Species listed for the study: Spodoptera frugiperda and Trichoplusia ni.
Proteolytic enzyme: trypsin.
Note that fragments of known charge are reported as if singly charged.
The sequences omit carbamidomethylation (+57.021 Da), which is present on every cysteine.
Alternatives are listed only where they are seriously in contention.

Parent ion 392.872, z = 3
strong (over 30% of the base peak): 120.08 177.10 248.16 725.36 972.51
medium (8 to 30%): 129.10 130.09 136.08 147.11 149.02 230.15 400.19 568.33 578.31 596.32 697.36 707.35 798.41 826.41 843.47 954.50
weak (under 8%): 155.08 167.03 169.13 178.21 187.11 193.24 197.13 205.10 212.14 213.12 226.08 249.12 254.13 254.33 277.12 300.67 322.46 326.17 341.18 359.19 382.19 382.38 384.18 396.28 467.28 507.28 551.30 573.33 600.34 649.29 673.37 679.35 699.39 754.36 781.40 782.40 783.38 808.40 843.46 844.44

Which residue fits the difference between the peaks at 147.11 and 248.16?
Observed 101.05, residue mass 101.05, matched to threonine (T).

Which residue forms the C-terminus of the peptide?
Lysine (K).

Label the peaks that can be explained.
120.08 -> immonium F, 129.10 -> y1-H2O, 130.09 -> y1-NH3, 147.11 -> y1, 169.13 -> int(PV-CO), 177.10 -> a2, 197.13 -> int(PV), 205.10 -> b2, 230.15 -> y2-H2O, 248.16 -> y2, 249.12 -> int(FE-CO), 277.12 -> int(FE), 326.17 -> int(PVE), 359.19 -> y3-H2O, 382.19 -> int(ENR-H2O), 400.19 -> int(ENR), 467.28 -> int(NRPV), 573.33 -> y5, 782.40 -> b7-H2O, 783.38 -> b7-NH3, 843.47 -> y7, 954.50 -> y8-H2O, 972.51 -> y8

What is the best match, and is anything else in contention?
  GFENRPVETK - secure

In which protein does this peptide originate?
Maternal protein tudor-like isoform X1 (LOC113498000, A0A7E5VZE7, Trichoplusia ni), residues 635 to 644.

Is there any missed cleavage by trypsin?
No site was missed.

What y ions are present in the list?
y1, y2, y5, y7 and y8.

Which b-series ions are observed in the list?
b2.